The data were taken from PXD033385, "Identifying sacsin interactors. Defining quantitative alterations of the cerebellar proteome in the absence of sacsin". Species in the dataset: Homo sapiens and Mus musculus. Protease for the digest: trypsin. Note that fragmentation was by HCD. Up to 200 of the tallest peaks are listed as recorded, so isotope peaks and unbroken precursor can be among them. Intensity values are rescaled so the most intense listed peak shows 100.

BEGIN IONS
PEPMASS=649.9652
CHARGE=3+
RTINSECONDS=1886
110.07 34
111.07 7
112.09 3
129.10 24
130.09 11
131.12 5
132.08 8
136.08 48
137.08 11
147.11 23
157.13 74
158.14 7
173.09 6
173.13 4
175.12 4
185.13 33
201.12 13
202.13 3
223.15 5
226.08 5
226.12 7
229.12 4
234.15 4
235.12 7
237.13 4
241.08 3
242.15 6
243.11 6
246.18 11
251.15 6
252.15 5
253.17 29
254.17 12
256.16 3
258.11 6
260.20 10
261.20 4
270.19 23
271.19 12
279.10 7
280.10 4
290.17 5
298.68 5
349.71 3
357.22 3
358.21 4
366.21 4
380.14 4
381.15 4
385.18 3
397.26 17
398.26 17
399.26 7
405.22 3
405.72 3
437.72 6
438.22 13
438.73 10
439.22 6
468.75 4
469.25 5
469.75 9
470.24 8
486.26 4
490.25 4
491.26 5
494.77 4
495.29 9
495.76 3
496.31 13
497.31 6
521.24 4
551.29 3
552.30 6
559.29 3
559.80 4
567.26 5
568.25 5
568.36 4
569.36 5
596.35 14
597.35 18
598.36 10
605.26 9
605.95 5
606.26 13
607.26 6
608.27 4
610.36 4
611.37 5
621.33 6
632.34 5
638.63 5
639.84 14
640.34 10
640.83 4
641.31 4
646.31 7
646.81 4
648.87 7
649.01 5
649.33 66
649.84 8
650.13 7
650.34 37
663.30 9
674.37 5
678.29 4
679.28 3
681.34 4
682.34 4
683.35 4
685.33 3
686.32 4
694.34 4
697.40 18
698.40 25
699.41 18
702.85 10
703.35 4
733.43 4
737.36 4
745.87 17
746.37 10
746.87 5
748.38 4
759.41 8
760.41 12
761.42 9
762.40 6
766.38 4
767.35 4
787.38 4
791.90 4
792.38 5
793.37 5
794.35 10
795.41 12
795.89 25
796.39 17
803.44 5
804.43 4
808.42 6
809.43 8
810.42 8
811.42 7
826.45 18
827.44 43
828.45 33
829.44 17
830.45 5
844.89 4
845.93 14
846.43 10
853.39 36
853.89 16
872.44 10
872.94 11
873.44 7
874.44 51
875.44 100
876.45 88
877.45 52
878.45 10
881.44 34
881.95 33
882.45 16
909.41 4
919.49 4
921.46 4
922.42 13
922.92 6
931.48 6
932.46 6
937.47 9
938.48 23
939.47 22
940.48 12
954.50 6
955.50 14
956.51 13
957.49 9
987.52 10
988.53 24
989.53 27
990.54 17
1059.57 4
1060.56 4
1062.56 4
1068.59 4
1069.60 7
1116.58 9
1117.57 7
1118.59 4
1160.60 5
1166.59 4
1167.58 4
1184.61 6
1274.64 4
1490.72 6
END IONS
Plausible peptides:
1. NQDGEINRNIMEETER (confidence 90%)
Modifications: none; Elemental formula: C76H126N26O32S; Monoisotopic mass: 1946.8752 Da; Mass error: -0.7 ppm; Explained intensity: 8%; Backbone bonds with an ion: 9 of 15; Order not fixed by the main ion series: N1-Q2, G4-E5, N7-N9, T14-E15
Peak annotations: 112.09 R-17 immonium, 175.12 y1, 226.08 b2-17, 243.11 b2, 405.22 y3, 521.24 b9^2, 646.31 y10^2, 646.81 y10^2 isotope, 663.30 y5, 694.34 y11-17^2, 702.85 y11^2, 703.35 y11^2 isotope, 787.38 y13-17^2, 794.35 y6, 795.89 y13^2, 796.39 y13^2 isotope, 844.89 y14-17^2, 853.39 y14^2, 853.89 y14^2 isotope, 909.41 b8-18